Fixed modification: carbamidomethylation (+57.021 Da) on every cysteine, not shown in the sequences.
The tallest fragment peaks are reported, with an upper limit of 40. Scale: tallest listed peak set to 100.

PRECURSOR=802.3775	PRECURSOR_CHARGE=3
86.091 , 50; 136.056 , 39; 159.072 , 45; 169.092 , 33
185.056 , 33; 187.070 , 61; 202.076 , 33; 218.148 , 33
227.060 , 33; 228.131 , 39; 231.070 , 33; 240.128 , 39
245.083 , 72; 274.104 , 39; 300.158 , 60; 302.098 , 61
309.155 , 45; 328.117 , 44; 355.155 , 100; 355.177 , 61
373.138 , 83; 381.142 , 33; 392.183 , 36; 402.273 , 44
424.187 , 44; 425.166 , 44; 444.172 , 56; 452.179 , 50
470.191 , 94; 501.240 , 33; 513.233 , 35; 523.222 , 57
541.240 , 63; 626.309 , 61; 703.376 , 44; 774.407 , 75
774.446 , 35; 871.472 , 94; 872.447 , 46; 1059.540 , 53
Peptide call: DALNSGSAGTEDEVSTPAADDAIAK, probability 0.90
Mods: none
Chemical formula: C97H157N27O44
Monoisotopic mass: 2404.0878 Da
Backbone bonds with an ion: 9 of 24
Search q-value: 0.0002
Neutral mass: 2404.111 Da
Order not shown by the fragments: D1-A2, N4-S5, G6-V14, S15-T16, A19-D21, A22-I23, A24-K25
Annotation: b2 = 187.070 | y2 = 218.148 | b3 = 300.158 | y4 = 402.273 | b5 = 501.240 | b6-NH3 = 541.240 | y7 = 703.376 | y8 = 774.407 | y9 = 871.472 | y11 = 1059.540

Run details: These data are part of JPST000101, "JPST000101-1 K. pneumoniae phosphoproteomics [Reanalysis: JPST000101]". The sample analysed here came from Klebsiella pneumoniae. Recorded for this sample: extract: phosphopeptide enrichment. The proteins had been digested by trypsin. Spectra were acquired on TripleTOF 5600.